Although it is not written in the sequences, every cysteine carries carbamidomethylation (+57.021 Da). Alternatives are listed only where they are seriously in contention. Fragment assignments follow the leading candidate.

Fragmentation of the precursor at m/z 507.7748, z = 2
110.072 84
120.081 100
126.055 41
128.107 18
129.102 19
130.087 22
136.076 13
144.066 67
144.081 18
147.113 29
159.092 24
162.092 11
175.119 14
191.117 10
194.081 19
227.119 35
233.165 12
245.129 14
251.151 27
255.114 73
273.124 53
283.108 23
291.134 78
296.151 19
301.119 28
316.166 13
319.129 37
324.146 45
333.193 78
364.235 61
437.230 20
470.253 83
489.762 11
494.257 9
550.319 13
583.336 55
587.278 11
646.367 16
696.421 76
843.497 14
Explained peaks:
147.113  y(1) +K
333.193  y(2) +W
470.253  y(3) +H
583.336  y(4) +I
696.421  y(5) +L
843.497  y(6) +F
319.129  b(2) +(ac)-EF
129.102  y(1)-18
130.087  y(1)-17
316.166  y(2)-17
301.119  b(2)-18
144.066  a(1)
291.134  a(2)
251.151  internal IH
296.151  internal HW-28
324.146  internal HW
364.235  internal LIH
437.230  internal IHW
550.319  internal LIHW
110.072  imm H
120.081  imm F
159.092  imm W
Possible peptides:
* (ac)-EFLIHWK, probability 85%
Elemental formula: C51H71N11O11; Theoretical neutral mass: 1013.5335 Da; Mass error: +1.6 ppm; Bonds covered: 6 of 6; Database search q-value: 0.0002; From protein: Chromo domain-containing protein (101740470, U3U9V0); Taxon: Bombyx mori; Precursor neutral mass: 1013.535 Da

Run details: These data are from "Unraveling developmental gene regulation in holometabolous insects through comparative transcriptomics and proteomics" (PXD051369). The origin of the sample is Bombyx mori. Experimental condition: material: whole animal; time: pupa, day 3 post-pupation; stage: pupa. Digest: trypsin. MS/MS on Orbitrap Exploris 480, fragmentation by HCD.